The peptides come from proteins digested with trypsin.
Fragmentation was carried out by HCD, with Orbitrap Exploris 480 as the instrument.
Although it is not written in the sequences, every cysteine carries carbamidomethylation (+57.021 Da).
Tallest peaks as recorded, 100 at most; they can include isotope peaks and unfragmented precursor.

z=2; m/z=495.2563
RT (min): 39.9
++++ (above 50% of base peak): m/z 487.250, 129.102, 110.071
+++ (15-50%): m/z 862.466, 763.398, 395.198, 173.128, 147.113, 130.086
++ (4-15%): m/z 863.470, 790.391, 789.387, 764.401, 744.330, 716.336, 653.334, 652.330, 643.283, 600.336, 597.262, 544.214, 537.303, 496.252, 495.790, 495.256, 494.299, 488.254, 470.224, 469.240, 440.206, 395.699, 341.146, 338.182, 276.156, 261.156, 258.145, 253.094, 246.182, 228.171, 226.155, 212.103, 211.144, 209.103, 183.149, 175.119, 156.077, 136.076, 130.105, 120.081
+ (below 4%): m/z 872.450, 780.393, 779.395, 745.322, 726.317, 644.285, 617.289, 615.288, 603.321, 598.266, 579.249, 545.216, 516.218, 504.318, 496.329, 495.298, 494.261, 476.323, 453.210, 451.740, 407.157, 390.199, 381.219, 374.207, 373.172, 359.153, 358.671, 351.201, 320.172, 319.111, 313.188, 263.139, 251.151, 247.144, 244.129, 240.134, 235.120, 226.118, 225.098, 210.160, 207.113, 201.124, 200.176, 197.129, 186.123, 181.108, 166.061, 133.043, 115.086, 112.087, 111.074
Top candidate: SLHDSGFVK - very high, 99%
Elemental formula: C44H68N12O14 | Monoisotopic mass: 988.4978 Da | Precursor mass error: +0.3 ppm | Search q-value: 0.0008 | Cleavage: one end was not made by the enzyme
Peak annotations: y1 at 147.113, y2 at 246.182, y5 at 537.303, y6 at 652.330, y7 at 789.387, y7^2 at 395.198, y8^2 at 451.740, b2 at 201.124, b3 at 338.182, b4 at 453.210, b6 at 597.262, b7 at 744.330, y1-18 at 129.102, y1-17 at 130.086, y2-18 at 228.171, b3-18 at 320.172, b6-18 at 579.249, b7-18 at 726.317, a2 at 173.128, a7 at 716.336, prec^2 at 495.256, internal-DSGF at 407.157, immonium H at 110.071, immonium F at 120.081, immonium H isotope at 111.074, y1-18 isotope at 130.105, y7^2 isotope at 395.699, b6 isotope at 598.266, y6 isotope at 653.334, y7 isotope at 790.391